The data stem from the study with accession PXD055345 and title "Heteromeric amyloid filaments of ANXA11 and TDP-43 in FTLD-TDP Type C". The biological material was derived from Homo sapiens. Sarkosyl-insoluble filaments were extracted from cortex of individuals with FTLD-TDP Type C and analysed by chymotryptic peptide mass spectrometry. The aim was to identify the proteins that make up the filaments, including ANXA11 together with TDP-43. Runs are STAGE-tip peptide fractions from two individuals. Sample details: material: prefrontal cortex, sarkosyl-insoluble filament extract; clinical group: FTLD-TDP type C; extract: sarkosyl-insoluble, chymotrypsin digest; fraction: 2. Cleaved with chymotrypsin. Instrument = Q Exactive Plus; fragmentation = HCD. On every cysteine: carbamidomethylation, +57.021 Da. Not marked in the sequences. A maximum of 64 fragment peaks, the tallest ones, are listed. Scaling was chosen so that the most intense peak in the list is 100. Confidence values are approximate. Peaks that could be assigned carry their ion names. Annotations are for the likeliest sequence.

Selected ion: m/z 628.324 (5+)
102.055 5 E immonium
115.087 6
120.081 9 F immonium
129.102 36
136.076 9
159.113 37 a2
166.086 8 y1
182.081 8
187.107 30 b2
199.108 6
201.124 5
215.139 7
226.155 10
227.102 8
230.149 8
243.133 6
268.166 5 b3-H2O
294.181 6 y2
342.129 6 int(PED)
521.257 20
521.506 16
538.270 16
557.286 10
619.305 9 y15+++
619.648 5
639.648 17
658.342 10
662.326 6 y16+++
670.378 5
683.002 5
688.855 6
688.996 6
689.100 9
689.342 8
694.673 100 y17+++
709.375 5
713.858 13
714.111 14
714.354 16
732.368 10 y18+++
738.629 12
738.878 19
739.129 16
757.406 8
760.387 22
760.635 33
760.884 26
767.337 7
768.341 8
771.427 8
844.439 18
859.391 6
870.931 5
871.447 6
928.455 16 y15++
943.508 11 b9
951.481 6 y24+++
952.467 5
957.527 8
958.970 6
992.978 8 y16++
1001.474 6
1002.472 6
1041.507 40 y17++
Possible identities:
* VSVTKEGLELPEDEEEKKKMEESKAKF: good
Modified residues: none; Molecular formula: C136H225N33O49S; Monoisotopic mass: 3136.5850 Da; Share of listed intensity explained: 38%; Bonds covered: 8 of 26; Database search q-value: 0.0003; Species: Homo sapiens; Precursor neutral mass: 3136.584 Da